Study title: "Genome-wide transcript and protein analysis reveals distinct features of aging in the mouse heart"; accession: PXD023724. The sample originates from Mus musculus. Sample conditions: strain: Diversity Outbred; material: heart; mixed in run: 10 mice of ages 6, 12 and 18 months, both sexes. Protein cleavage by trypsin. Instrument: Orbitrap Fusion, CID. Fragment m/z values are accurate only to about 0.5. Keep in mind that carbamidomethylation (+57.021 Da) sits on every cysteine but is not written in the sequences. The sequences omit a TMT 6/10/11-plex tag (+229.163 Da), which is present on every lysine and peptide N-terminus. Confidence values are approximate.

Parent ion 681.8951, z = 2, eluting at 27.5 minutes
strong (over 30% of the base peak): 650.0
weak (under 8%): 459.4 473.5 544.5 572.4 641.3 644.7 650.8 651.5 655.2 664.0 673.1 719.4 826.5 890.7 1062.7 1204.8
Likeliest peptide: ASAIM(+15.99)GNPK, 90%
Modifications: oxidation on M5
Elemental formula: C53[13C]8H105N13[15N]2O17S
Mass error: +1.0 ppm
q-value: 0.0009
Peptide ends: one end was not made by the enzyme
Peak identities:
| m/z | ion |
|---|---|
| 459.4 | b3 |
| 473.5 | y2 |
| 572.4 | b4 |
| 644.7 | y4 |
| 673.1 | p-18(2+) |
| 719.4 | b5 |
| 890.7 | b7 |
| 1062.7 | y8 |